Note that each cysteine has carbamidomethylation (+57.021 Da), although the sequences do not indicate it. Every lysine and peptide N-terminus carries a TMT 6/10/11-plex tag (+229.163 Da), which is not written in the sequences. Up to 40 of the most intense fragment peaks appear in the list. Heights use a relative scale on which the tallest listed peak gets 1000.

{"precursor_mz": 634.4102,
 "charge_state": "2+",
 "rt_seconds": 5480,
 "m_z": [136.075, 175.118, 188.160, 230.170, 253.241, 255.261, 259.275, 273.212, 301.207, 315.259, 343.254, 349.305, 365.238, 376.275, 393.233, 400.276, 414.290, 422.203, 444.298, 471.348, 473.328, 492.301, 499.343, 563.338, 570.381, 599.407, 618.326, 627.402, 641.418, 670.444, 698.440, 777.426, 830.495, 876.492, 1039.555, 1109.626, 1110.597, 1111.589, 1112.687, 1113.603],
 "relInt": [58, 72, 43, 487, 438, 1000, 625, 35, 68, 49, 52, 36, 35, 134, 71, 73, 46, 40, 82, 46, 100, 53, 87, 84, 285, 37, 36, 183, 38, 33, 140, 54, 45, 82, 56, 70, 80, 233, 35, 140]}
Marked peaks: y1 376.275, y2 473.328, y3 570.381, y4 641.418, b1 343.254, b2 400.276, b3 499.343, b4 627.402, b5 698.440, a1 315.259, a3 471.348, a4 599.407, a5 670.444, cleaved tag 230.170
Potential peptides:
1) LGVQAPPK, 0.99
Theoretical neutral mass: 1266.8066 Da; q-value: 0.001; Protein's organism: Mytilus galloprovincialis; Neutral mass: 1266.806 Da; Order not fixed by the main ion series: none

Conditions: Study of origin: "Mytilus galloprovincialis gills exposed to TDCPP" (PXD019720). The material is from Mytilus galloprovincialis. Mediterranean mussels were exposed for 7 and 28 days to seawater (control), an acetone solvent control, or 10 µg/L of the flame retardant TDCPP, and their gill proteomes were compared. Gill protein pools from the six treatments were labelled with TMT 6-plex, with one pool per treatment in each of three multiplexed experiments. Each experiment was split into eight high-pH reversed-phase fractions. Conditions of this sample: run type: fraction series; material: gills; mixed conditions: control, solvent control (acetone) and TDCPP 10 µg/L at 7 and 28 days; extract: high pH reversed-phase peptide fraction; fraction: fraction 7. Proteins were proteolysed with trypsin. The experiment used LTQ Orbitrap Elite as its mass spectrometer.